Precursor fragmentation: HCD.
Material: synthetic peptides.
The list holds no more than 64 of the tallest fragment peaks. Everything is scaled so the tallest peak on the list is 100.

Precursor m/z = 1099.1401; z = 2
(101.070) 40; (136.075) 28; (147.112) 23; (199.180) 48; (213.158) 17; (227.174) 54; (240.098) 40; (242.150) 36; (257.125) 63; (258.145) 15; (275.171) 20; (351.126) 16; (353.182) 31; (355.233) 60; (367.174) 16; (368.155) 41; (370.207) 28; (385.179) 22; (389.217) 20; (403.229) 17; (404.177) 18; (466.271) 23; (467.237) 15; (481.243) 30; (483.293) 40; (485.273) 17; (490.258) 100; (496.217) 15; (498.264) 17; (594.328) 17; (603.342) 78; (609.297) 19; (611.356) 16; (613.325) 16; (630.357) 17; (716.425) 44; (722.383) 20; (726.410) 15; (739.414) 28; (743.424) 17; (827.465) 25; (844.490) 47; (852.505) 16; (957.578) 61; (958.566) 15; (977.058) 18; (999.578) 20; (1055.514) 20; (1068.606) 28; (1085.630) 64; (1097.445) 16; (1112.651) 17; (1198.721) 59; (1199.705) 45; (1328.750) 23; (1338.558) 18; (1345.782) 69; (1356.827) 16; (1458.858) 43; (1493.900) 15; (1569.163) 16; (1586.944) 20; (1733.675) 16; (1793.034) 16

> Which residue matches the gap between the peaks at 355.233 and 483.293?
The difference is 128.060, which corresponds to glutamine (Q), residue mass 128.059.

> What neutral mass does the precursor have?
The neutral mass is 2196.266 Da, from (m/z − 1.00728) × 2.

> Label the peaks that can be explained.
mz,ion
147.112,y1
275.171,y2
403.229,y3
490.258,y4
603.342,y5
716.425,y6
844.490,y7
957.578,y8
1085.630,y9
1198.721,y10
1345.782,y11
1458.858,y12
1586.944,y13
227.174,b2
355.233,b3
483.293,b4
611.356,b5
739.414,b6
852.505,b7
999.578,b8
1112.651,b9
258.145,y2-NH3
827.465,y7-NH3
1068.606,y9-NH3
1328.750,y11-NH3
977.058,y16-H2O++
466.271,b4-NH3
594.328,b5-NH3
722.383,b6-NH3
199.180,a2
242.150,int(LQ)
257.125,int(QQ)
370.207,int(LQQ)
389.217,int(QLF)
498.264,int(LQQQ)
101.070,imm Q

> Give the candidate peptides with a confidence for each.
1. LLQQQQLFLQLQILSQQK 0.99

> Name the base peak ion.
m/z 490.258 corresponds to y4, i.e. the last 4 residues (SQQK), charge 1+.

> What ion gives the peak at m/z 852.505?
It is b7 at m/z 852.505: the first 7 residues (LLQQQQL), charge 1+.

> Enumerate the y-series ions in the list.
y1, y2, y3, y4, y5, y6, y7, y8, y9, y10, y11, y12 and y13.